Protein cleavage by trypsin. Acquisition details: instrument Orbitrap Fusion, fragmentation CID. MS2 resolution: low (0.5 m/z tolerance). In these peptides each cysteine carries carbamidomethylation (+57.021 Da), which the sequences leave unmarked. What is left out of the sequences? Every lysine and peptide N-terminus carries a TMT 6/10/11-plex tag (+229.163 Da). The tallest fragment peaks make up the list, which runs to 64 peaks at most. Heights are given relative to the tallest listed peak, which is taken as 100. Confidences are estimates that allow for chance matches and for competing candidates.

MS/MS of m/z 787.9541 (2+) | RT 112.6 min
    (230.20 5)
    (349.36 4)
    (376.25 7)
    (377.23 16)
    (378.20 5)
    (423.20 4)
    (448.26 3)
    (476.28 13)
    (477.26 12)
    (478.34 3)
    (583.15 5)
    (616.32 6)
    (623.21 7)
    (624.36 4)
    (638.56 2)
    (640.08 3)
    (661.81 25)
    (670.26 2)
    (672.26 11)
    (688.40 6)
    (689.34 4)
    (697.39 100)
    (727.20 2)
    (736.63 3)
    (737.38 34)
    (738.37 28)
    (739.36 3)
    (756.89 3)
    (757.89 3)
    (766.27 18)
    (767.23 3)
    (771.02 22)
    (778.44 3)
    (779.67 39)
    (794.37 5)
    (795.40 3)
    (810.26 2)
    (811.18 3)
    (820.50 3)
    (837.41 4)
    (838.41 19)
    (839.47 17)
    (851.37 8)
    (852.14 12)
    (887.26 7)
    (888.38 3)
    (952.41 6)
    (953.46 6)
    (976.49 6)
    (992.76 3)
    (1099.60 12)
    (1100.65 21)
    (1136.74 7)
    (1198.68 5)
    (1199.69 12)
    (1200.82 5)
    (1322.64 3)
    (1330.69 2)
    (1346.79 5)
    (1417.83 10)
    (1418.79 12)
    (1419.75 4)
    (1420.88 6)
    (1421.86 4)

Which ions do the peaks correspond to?
737.38 y4+ | 838.41 y5+ or b5+ | 377.23 b1+ | 476.28 b2+ | 1099.60 y7+ | 477.26 y2+ | 1199.69 b8+ | 376.25 y1+ | 952.41 y6+ | 1200.82 b8+ iso1 | 1198.68 y8+ | 378.20 b1+ iso1 | 349.36 a1+ | 448.26 a2+ | 478.34 y2+ iso1

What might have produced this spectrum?
* FVFNTPYTK | confident

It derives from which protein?
Dedicator of cytokinesis protein 7 (PAPYR_8543, A0ABQ8UAH6), residues 1124 to 1132.